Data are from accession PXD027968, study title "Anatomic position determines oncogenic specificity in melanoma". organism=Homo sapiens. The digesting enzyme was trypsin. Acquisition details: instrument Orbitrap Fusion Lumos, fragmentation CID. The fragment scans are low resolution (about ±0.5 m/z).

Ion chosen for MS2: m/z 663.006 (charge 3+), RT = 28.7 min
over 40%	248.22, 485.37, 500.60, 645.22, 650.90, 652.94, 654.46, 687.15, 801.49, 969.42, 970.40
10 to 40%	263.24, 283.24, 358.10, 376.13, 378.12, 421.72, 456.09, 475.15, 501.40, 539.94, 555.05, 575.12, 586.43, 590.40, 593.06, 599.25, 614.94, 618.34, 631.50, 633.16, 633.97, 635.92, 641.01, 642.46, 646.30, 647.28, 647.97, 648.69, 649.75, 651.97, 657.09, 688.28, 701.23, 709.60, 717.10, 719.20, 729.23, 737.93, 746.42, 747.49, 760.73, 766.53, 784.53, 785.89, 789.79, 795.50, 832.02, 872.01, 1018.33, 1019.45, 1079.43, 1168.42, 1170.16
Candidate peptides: {"(tmt)-QPGSSSSSAPGQPSTGVAR": "99%"}
Mods: a TMT 6/10/11-plex tag on the N-terminus | Calculated mass: 1985.9969 Da | Explained intensity: 27% | From protein: Protein SPT2 homolog (SPTY2D1, Q68D10) | Position in protein: 370-388 | Species: Homo sapiens | Observed mass: 1985.996 Da | Residues whose order the peaks leave open: P2-S4, S5-A9, P10-Q12, S14-R19
What each peak is:
358.10: b1
485.37: y10++
500.60: b9-H2O++
590.40: y6
599.25: b4
650.90: b12++
657.09: parent-H2O+++
687.15: y7
688.28: y7 13C
969.42: y10
1018.33: b9
1019.45: b9 13C